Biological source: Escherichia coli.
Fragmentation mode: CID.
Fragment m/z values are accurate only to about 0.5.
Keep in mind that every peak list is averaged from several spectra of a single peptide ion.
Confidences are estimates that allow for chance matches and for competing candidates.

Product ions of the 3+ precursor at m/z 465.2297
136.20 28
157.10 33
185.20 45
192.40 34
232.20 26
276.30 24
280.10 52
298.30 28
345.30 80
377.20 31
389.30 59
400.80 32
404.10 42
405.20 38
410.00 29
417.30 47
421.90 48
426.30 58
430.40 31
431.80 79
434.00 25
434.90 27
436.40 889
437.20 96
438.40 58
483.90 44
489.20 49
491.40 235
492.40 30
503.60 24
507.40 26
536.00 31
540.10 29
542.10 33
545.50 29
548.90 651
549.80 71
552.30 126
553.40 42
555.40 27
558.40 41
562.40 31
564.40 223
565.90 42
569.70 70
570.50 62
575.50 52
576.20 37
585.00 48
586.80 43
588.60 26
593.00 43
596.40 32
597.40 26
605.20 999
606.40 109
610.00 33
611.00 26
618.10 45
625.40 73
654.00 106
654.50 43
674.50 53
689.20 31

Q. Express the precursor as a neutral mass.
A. 1392.667 Da, calculated as (m/z − 1.00728) × 3.

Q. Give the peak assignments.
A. {"185.20": "b2", "298.30": "b3", "389.30": "y3", "436.40": "y10^3", "491.40": "y7^2", "548.90": "y8^2", "552.30": "y4", "553.40": "y4 M+1", "576.20": "b5", "605.20": "y9^2", "654.00": "y10^2"}

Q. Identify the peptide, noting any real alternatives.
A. SPLDYEHYLTR
Match confidence: 99%

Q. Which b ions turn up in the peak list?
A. b2, b3 and b5.

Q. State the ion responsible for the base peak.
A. The signal at m/z 605.20 corresponds to y9^2, namely the last 9 residues (LDYEHYLTR), charge 2+.